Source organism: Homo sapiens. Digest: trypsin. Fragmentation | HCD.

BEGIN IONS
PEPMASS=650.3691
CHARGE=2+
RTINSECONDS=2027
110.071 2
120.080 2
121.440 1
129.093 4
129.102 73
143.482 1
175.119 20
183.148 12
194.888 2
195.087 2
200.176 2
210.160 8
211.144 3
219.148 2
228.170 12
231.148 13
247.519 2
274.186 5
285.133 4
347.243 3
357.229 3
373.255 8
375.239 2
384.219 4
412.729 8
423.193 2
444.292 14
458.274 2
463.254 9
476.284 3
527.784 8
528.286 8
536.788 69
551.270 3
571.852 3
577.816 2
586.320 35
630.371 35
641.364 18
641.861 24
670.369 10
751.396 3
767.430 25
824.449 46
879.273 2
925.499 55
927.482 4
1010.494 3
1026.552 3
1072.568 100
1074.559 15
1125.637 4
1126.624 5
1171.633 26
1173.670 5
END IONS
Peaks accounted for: y1+ = 175.119 | y2+ = 274.186 | y3+ = 373.255 | y4+ = 444.292 | y5+ = 630.371 | y6+ = 767.430 | y6++ = 384.219 | y7+ = 824.449 | y7++ = 412.729 | y8+ = 925.499 | y8++ = 463.254 | y9+ = 1072.568 | y9++ = 536.788 | y10+ = 1171.633 | y10++ = 586.320 | b2+ = 228.170 | b3+ = 375.239 | b4+ = 476.284 | b6+ = 670.369 | b8+ = 927.482 | b9+ = 1026.552 | y9-H2O++ = 527.784 | b2-H2O+ = 210.160 | b2-NH3+ = 211.144 | b3-H2O+ = 357.229 | b4-H2O+ = 458.274 | a2+ = 200.176 | a3+ = 347.243 | precursor-H2O++ = 641.364 | precursor-NH3++ = 641.861 | internal GH = 195.087 | imm(H) = 110.071 | imm(F) = 120.080 | y9-H2O++ iso1 = 528.286
Ranked matches: {"KVFTGHWAVVR": "secure"}
Chemical formula: C62H94N18O13
Calculated mass: 1298.7248 Da
Precursor error: -0.9 ppm
Order not fixed by the main ion series: none